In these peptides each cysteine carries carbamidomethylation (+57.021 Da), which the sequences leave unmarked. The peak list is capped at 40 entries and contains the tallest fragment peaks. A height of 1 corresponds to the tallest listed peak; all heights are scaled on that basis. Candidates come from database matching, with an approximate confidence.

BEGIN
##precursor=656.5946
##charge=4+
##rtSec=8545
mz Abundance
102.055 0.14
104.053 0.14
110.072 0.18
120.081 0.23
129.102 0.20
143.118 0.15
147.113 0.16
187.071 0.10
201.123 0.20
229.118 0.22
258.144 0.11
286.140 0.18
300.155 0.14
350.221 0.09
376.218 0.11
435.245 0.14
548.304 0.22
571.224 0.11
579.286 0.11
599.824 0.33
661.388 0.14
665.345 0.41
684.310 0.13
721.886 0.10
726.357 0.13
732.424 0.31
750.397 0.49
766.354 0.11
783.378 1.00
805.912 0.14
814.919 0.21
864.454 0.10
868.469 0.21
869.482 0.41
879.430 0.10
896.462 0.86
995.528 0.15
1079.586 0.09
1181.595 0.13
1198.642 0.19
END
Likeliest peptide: VIHDNFGIVEGLMTT[+27.9949]VHAITATQK
Estimated confidence: 0.65
Runners-up: VIHDNFGIVEGLMT[+27.9949]TVHAITATQK, probability 0.20
The peaks do not settle the modification site.
Assignments (first sequence): 147.113 y(1) +K; 376.218 y(3) +TQ; 548.304 y(5) +TA; 661.388 y(6) +I; 732.424 y(7) +A; 869.482 y(8) +H; 435.245 y(8)++; 1198.642 y(11) +TT[+27.9949]V; 599.824 y(11)++; 665.345 y(12)++ +M; 721.886 y(13)++ +L; 750.397 y(14)++ +G; 814.919 y(15)++ +E; 864.454 y(16)++ +V; 350.221 b(3) +VIH; 579.286 b(5) +DN; 726.357 b(6) +F; 783.378 b(7) +G; 896.462 b(8) +I; 995.528 b(9) +V; 1181.595 b(11) +EG; 129.102 y(1)-H2O; 258.144 y(2)-NH3; 1079.586 y(10)-H2O; 805.912 y(15)-H2O++; 766.354 b(7)-NH3; 879.430 b(8)-NH3; 868.469 a(8); 187.071 int. EG; 201.123 int. VE-CO; 229.118 int. VE; 286.140 int. VEG; 300.155 int. EGL; 102.055 imm E; 104.053 imm M; 110.072 imm H; 120.081 imm F

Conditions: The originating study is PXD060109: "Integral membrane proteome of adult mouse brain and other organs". The material is from Mus musculus. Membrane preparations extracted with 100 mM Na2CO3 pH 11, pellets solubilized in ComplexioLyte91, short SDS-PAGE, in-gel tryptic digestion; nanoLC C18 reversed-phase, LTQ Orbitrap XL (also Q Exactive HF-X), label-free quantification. Sample details: genotype: wild type; material: skeletal muscle; extract: integral membrane fraction (carbonate-extracted); time: adult. Proteolytic enzyme: trypsin.